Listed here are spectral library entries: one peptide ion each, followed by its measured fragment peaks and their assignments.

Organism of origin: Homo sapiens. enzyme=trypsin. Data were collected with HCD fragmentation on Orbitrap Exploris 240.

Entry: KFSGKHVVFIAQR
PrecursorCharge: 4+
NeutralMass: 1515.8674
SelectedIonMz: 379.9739
Mz: [101.107, 102.091, 102.128, 102.757, 110.071, 112.087, 116.071, 120.081, 129.094, 129.102, 136.075, 162.740, 169.128, 171.148, 175.118, 183.077, 187.610, 195.222, 200.103, 231.124, 231.148, 233.164, 235.142, 261.162, 264.716, 268.137, 269.124, 280.504, 286.150, 303.176, 310.019, 329.197, 341.216, 374.214, 392.727, 397.876, 399.211, 416.723, 419.749, 426.762, 428.264, 443.750, 452.261, 457.748, 466.260, 468.256, 476.291, 479.280, 487.297, 501.797, 502.296, 509.223, 512.292, 515.794, 516.295, 557.278, 634.366, 656.349, 685.372, 755.415, 779.423, 1310.641, 1369.983]
RelativeIntensity: [4, 5, 20, 4, 9, 4, 5, 69, 6, 51, 16, 7, 4, 4, 45, 4, 6, 5, 11, 8, 5, 7, 4, 4, 4, 4, 4, 5, 17, 33, 9, 5, 5, 100, 6, 5, 9, 9, 6, 5, 4, 11, 19, 6, 7, 13, 5, 5, 14, 10, 13, 5, 9, 6, 8, 6, 6, 7, 5, 12, 5, 5, 6]
assignment: ["a1", null, null, null, "immonium H", "immonium R-NH3", null, "immonium F", null, null, null, null, null, null, "y1", null, "y3²⁺", null, "internal AQ", null, null, null, null, null, null, null, null, null, "y2-NH3", "y2", null, null, null, "y3", "b7²⁺", null, null, null, null, null, null, null, null, null, null, null, null, null, "y4", null, null, null, null, "b9²⁺", "b9²⁺ M+1", null, "y5", null, "b6", null, null, null, null]
How sure: high

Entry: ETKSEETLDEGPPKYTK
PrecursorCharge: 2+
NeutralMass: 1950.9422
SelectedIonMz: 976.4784
Mz: [103.076, 117.589, 120.785, 129.102, 162.807, 171.140, 178.033, 230.149, 323.205, 389.971, 411.221, 428.214, 446.222, 509.344, 651.209, 733.418, 769.325, 778.893, 790.442, 861.433, 863.404, 882.375, 919.479, 920.504, 958.474, 967.468, 967.963, 1034.496, 1248.625, 1377.661, 1594.733, 1691.487, 1876.926]
RelativeIntensity: [11, 11, 11, 100, 18, 12, 11, 15, 20, 12, 31, 12, 13, 20, 20, 33, 13, 16, 31, 31, 27, 17, 37, 14, 21, 42, 54, 36, 18, 18, 24, 15, 16]
assignment: [null, null, null, "y1-H2O", null, null, null, "y2-H2O", "internal PPK", null, "y3", "b4-H2O", "b4", null, null, "y6", null, null, "y7", "y15²⁺", null, null, "y8", null, null, "p-H2O²⁺", "p-NH3²⁺", "y9", "y11", "y12", null, null, null]
How sure: high

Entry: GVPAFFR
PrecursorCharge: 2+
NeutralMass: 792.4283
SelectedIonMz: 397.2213
Mz: [102.689, 112.112, 113.060, 113.071, 120.081, 129.102, 136.075, 141.102, 157.097, 158.093, 160.973, 162.730, 169.097, 175.119, 181.101, 182.049, 182.064, 190.097, 219.113, 219.149, 233.165, 267.149, 305.160, 316.165, 319.176, 322.188, 337.105, 341.201, 359.191, 421.699, 435.238, 452.228, 469.255, 523.272, 539.255, 540.293, 572.255, 615.281, 620.319, 637.346, 650.857, 660.307, 681.389, 689.310, 704.324]
RelativeIntensity: [2, 5, 2, 2, 19, 82, 2, 34, 11, 3, 1, 2, 26, 23, 3, 3, 23, 3, 3, 2, 4, 3, 11, 6, 56, 8, 2, 3, 3, 2, 2, 5, 60, 3, 5, 100, 2, 3, 3, 57, 2, 4, 2, 5, 2]
assignment: [null, null, null, null, "immonium F", "a2", null, "internal PA-CO", "b2", "y1-NH3", null, null, "internal PA", "y1", null, null, null, null, "internal AF", null, null, null, "y2-NH3", "internal PAF", "y5²⁺", "y2", null, null, null, null, null, "y3-NH3", "y3", "y4-NH3", null, "y4", null, null, "y5-NH3", "y5", null, null, null, null, null]
How sure: high

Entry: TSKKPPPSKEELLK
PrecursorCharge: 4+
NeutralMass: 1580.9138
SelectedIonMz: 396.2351
Mz: [102.055, 107.061, 110.072, 116.071, 120.081, 129.102, 130.086, 136.076, 136.087, 143.082, 143.118, 147.056, 147.113, 153.066, 161.092, 171.113, 175.119, 189.088, 191.118, 208.096, 209.104, 216.111, 216.134, 219.113, 226.155, 234.145, 235.120, 238.105, 244.166, 246.156, 252.103, 260.198, 329.220, 357.251, 370.547, 375.198, 376.549, 381.892, 394.213, 404.191, 431.216, 441.749, 450.756, 459.208, 472.277, 503.197, 504.240, 517.346, 520.804, 521.801, 551.293, 564.267, 569.326, 572.377, 575.278, 583.353, 624.337, 631.365, 646.314, 659.352, 664.412, 670.314, 846.497, 943.542]
RelativeIntensity: [6, 5, 41, 7, 31, 100, 19, 7, 9, 4, 11, 9, 27, 9, 7, 4, 13, 4, 11, 3, 4, 6, 10, 7, 11, 5, 7, 7, 23, 4, 5, 6, 7, 3, 4, 4, 7, 4, 4, 6, 3, 5, 4, 7, 10, 5, 3, 3, 9, 3, 4, 3, 4, 10, 25, 5, 11, 4, 14, 4, 4, 4, 5, 4]
assignment: ["immonium E", null, null, null, null, "y1-H2O", "y1-NH3", null, null, null, null, null, "y1", null, "a2", null, null, "b2", null, null, null, null, null, null, null, null, null, null, null, null, null, "y2", null, null, null, null, null, null, null, null, null, null, null, null, "y8²⁺", null, null, null, "y9²⁺", null, null, null, "y10²⁺", null, null, null, null, "y5", null, null, null, null, "y7", "y8"]
How sure: high

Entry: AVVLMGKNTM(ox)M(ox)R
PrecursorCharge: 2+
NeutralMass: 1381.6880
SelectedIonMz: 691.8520
Mz: [110.071, 129.102, 136.076, 143.118, 169.133, 171.113, 171.127, 175.119, 185.165, 186.124, 213.159, 217.137, 225.159, 270.181, 284.197, 302.152, 317.165, 344.198, 355.270, 379.175, 383.265, 387.240, 403.201, 406.692, 415.238, 421.280, 435.202, 436.724, 463.195, 468.722, 493.264, 500.722, 506.241, 525.264, 542.801, 556.282, 557.266, 574.799, 606.801, 615.334, 620.281, 627.852, 642.807, 643.305, 651.339, 659.852, 684.276, 684.377, 699.418, 741.399, 748.377, 805.398, 812.376, 869.395, 872.442, 936.440, 985.533, 986.516, 1000.443, 1049.523, 1051.503, 1084.579, 1113.520, 1148.578]
RelativeIntensity: [5, 20, 4, 40, 3, 79, 4, 11, 12, 5, 12, 8, 18, 100, 5, 4, 3, 5, 9, 5, 30, 3, 6, 3, 7, 4, 8, 4, 5, 17, 4, 11, 3, 25, 7, 7, 19, 27, 13, 3, 19, 29, 3, 4, 4, 70, 12, 5, 3, 29, 11, 59, 7, 29, 31, 44, 16, 5, 23, 24, 3, 8, 12, 9]
assignment: [null, null, null, "a2", null, "b2", null, "y1", null, null, null, null, null, "b3", null, "internal LMG", "internal MGK", "internal VLM", "a4", null, "b4", null, "y7-CH4SO²⁺", "y6²⁺", null, null, "y7²⁺", null, null, "y8-CH4SO²⁺", null, "y8²⁺", "y4-CH4SO", "y9-CH4SO²⁺", null, null, "y9²⁺", "y10-CH4SO²⁺", "y10²⁺", null, "y5-CH4SO", null, null, null, null, "p-CH4SO²⁺", "y5", null, "b7", null, "y6-CH4SO", "y7-CH4SO", "y6", "y7", null, "y8-CH4SO", null, null, "y8", "y9-CH4SO", null, null, "y9", null]
How sure: high